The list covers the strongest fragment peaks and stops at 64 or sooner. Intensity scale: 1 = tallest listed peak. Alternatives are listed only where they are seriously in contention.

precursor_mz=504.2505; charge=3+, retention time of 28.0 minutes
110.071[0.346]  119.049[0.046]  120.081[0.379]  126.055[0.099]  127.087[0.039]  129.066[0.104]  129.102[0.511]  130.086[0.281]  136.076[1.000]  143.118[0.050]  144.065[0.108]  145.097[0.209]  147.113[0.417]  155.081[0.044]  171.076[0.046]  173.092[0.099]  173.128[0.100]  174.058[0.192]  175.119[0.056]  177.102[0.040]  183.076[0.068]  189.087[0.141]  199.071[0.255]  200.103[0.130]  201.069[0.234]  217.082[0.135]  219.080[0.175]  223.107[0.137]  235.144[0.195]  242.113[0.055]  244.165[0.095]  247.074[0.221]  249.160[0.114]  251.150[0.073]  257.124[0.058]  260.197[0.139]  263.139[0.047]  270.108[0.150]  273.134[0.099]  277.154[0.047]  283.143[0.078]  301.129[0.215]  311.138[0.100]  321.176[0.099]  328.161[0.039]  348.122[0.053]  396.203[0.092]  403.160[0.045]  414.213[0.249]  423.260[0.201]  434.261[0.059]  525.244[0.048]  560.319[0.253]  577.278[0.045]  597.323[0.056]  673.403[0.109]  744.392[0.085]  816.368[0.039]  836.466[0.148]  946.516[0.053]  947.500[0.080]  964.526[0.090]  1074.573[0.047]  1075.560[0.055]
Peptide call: MDTAQQYIHYLK
Confidence: 99%
Mass error: +0.7 ppm
Bond coverage: 9 of 11
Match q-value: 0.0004
From protein: Mediator of RNA polymerase II transcription subunit 14 (PF3D7_0709300, Q8IBZ6)
Taxon: Plasmodium falciparum
Neutral mass: 1509.730 Da
Order not shown by the fragments: M1-D2, A4-Q5
What each peak is: 110.071 Imm-H; 129.102 y1-18; 130.086 y1-17; 136.076 Imm-Y; 147.113 y1; 219.080 a2; 247.074 b2; 260.197 y2; 328.161 int AQQ; 348.122 b3; 414.213 int YIH; 423.260 y3; 560.319 y4; 577.278 int YIHY; 673.403 y5; 836.466 y6; 947.500 y7-17; 964.526 y7; 1075.560 y8-17
Further peaks fit a co-eluting peptide: VYFYLSSK [z=2] - 263.139 b2; 321.176 y3; 434.261 y4; 597.323 y5; 744.392 y6

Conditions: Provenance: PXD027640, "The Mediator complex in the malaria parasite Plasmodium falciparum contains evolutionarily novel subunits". Sample: Plasmodium falciparum 3D7. Co-immunoprecipitation of HA-tagged PfMed31 from P. falciparum 3D7 parasites; bound proteins analysed by LC-MS/MS on a Q Exactive. Recorded for this sample: strain: 3D7; genotype: PfMed31 HA-tagged; treatment: bait: PfMed31-HA. Enzymatic digestion was performed using trypsin. MS/MS acquired on Q Exactive.